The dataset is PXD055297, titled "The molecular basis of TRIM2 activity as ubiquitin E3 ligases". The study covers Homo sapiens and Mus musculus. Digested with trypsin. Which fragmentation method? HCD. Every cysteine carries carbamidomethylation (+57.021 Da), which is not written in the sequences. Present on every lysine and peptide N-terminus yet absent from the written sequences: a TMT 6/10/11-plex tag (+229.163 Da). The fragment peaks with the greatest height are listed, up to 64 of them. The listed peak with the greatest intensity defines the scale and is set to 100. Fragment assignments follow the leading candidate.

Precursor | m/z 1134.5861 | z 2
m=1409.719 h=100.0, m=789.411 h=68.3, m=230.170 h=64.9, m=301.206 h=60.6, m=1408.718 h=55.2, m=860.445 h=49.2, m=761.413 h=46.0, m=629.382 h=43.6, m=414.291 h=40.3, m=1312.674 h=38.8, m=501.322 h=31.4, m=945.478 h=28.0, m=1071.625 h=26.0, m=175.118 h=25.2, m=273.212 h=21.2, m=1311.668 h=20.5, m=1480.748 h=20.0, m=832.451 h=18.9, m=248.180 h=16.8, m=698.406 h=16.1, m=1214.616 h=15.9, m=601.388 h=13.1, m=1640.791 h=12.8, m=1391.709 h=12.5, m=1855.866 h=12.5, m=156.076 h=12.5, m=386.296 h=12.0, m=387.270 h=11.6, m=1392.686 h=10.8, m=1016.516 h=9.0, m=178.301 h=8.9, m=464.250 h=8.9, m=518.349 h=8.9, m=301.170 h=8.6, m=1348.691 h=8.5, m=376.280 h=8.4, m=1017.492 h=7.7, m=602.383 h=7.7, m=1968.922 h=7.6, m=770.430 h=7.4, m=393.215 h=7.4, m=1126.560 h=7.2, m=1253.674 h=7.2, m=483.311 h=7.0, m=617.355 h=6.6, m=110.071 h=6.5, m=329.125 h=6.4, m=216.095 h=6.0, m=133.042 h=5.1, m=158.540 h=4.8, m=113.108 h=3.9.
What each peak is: 789.411: b5, 230.170: tag ion, 301.206: b1, 1408.718: y13, 860.445: b6, 761.413: a5, 629.382: b4, 414.291: b2, 501.322: b3, 945.478: y8, 175.118: y1, 273.212: a1, 1311.668: y12, 832.451: a6, 1214.616: y11, 601.388: a4, 386.296: a2, 387.270: y3, 1016.516: y9, 464.250: int(PPPTA), 393.215: int(PPPT), 483.311: b3-H2O, 617.355: y5, 329.125: int(CAP), 216.095: int(SQ), 133.042: imm(C(cam))
Proposed peptides: {"ALSQCAPPPTAPACTELVR": "99%"}
Mods: only the fixed ones
Chemical formula: C94[13C]4H163N26[15N]O30S2
Precursor mass error: -1.3 ppm
Backbone bonds with an ion: 13 of 18
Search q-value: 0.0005
Protein match: Insulin-like growth factor-binding protein 3 (Igfbp3, P47878)
Order not shown by the fragments: P9-T10, P12-C14, T15-E16, L17-V18